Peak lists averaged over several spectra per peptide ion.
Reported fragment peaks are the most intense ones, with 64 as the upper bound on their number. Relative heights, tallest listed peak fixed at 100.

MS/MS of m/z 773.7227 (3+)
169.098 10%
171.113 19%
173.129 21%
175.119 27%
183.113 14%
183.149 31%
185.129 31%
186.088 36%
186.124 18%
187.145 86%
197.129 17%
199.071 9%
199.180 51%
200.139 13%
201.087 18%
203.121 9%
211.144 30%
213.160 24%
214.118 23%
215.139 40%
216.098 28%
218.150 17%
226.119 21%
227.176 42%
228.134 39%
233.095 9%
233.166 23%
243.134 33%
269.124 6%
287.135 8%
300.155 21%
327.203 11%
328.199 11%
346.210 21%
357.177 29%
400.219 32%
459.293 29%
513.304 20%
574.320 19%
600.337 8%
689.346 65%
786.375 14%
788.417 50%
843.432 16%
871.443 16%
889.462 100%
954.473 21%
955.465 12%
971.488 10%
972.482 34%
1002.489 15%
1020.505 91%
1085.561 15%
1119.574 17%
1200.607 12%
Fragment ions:
- 218.15: y2
- 346.21: y3
- 459.29: y4
- 574.32: y5
- 689.35: y6
- 788.42: y7
- 889.46: y8
- 1020.51: y9
- 1119.57: y10
- 185.13: b2
- 400.22: b4
- 513.30: b5
- 600.34: b6
- 843.43: b8
- 972.48: b9
- 1085.56: b10
- 200.14: y2-H2O
- 328.20: y3-H2O
- 1002.49: y9-H2O
- 954.47: b9-H2O
- 215.14: int. EL-CO
- 216.10: int. SQ
- 233.10: int. MT
- 243.13: int. EL
- 269.12: int. ASQ-H2O
- 287.14: int. ASQ
- 357.18: int. DLQ
- 955.47: b9-H2O isotope
Match: LASQLSGWELN[+0.9840]VMTVDDLQAK
How sure: confident, 99%
Close rivals: none in contention
Elemental formula: C101H163N25O35S | Cleavages seen: 16 of 20 | Protein match: Transcription termination/antitermination protein NusA (nusA, P0AFF6) | Protein positions: 327-347 | Organism: Escherichia coli | Residues the ladder does not order: L1-A2, S3-Q4, G7-W8, A20-K21

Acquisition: Sample from Escherichia coli. The experiment used HCD for fragmentation.